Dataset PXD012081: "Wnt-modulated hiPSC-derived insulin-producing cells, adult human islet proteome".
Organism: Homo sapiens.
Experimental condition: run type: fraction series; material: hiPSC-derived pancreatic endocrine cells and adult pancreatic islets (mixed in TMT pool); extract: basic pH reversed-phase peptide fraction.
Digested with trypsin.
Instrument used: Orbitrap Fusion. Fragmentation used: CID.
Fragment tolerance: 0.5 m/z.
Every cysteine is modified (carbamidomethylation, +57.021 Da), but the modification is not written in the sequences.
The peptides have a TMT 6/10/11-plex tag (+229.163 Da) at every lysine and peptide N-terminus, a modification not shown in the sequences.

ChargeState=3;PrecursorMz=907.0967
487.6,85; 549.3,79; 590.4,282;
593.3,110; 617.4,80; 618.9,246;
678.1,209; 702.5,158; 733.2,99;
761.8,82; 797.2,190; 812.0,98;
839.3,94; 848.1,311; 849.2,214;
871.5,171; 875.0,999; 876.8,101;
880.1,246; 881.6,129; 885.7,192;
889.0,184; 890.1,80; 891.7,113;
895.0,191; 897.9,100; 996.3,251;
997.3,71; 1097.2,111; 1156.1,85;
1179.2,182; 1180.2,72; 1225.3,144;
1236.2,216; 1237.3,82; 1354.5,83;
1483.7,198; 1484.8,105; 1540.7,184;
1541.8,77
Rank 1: SVASQFFTQEEGPGIDGM(ox)TTSER
Match confidence: near certain
Modified residues: oxidation on M18; Error: +1.4 ppm; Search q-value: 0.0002
What each peak is: 549.3 = b8^2; 590.4 = y11^2; 593.3 = y5; 618.9 = y12^2; 733.2 = b11-H2O^2; 761.8 = b12-H2O^2; 797.2 = y7; 812.0 = y15^2; 848.1 = b14^2; 895.0 = y8-NH3 or b15-H2O^2; 996.3 = b7; 997.3 = b7 iso1; 1097.2 = b8; 1156.1 = b20-H2O^2; 1179.2 = y11; 1180.2 = y11 iso1; 1225.3 = b9; 1236.2 = y12; 1237.3 = y12 iso1; 1354.5 = b10; 1483.7 = b11; 1484.8 = b11 iso1; 1540.7 = b12; 1541.8 = b12 iso1